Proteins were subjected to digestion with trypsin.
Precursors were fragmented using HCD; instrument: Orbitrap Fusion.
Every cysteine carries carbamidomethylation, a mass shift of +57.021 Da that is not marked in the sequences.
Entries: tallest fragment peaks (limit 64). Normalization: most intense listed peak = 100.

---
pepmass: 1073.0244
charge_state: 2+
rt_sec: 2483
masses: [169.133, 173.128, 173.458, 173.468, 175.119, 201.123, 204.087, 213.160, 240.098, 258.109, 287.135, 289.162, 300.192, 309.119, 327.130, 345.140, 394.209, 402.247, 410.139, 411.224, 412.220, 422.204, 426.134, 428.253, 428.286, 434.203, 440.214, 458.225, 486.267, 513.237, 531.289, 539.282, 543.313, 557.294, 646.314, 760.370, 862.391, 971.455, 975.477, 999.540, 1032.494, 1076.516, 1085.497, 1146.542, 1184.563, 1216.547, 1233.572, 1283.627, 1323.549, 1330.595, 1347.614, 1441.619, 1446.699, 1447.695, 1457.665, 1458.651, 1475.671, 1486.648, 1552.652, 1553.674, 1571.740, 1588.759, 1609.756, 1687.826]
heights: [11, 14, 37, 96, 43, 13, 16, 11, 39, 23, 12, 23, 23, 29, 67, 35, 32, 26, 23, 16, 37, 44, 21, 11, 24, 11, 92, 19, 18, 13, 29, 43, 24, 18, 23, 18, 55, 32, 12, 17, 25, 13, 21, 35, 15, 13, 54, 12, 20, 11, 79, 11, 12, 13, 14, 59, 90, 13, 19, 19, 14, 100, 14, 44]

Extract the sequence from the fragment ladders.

With a charge of 2+, the precursor at m/z 1073.0244 amounts to 2144.034 Da as a neutral molecule.

y ladder, read from the C-terminal end, beginning with water plus a proton (19.018):
y1 175.119: +156.101 = R
y2 289.162: +114.043 = N
y3 402.247: +113.085 = L/I
y4 531.289: +129.042 = E
y5 646.314: +115.025 = D
y7 862.391: +216.077 = perhaps D + T, or E + S (order unknown)
y8 975.477: +113.086 = L/I
y9 1032.494: +57.017 = G
y10 1146.542: +114.048 = N
y11 1233.572: +87.030 = S
y12 1347.614: +114.042 = N
y13 1475.671: +128.057 = Q
y14 1588.759: +113.088 = L/I
y15 1687.826: +99.067 = V
Spacing between the final y ion and MH+: 457.22 = an open gap

From the N-terminus, the b series, with one proton (1.007) as its origin:
b2 258.109: +257.102 = perhaps A + W, or C(+57.02) + P, or E + Q (order unknown)
b3 345.140: +87.031 = S
b4 458.225: +113.085 = L/I
b5 557.294: +99.069 = V

These steps get as far as <gap 257.102>SLVLQNSNGL<gap 216.077>DELNR, leaving the gaps open. I and L are not distinguished.

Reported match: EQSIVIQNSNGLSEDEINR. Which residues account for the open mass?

- EQ: calculated 257.101, observed 257.102
- SE: calculated 216.075, observed 216.077
The peptide's calculated mass is 2144.035 Da.

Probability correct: 99%
Fragment ions: 173.128 internal-SI-CO | 175.119 y1 | 201.123 internal-SI | 213.160 internal-IV | 240.098 b2-H2O | 258.109 b2 | 289.162 y2 | 300.192 internal-SIV | 327.130 b3-H2O | 345.140 b3 | 402.247 y3 | 428.253 internal-QSIV | 440.214 b4-H2O | 458.225 b4 | 531.289 y4 | 539.282 b5-H2O | 557.294 b5 | 646.314 y5 | 862.391 y7 | 975.477 y8 | 1032.494 y9 | 1146.542 y10 | 1216.547 y11-NH3 | 1233.572 y11 | 1330.595 y12-NH3 | 1347.614 y12 | 1457.665 y13-H2O | 1458.651 y13-NH3 | 1475.671 y13 | 1571.740 y14-NH3 | 1588.759 y14 | 1687.826 y15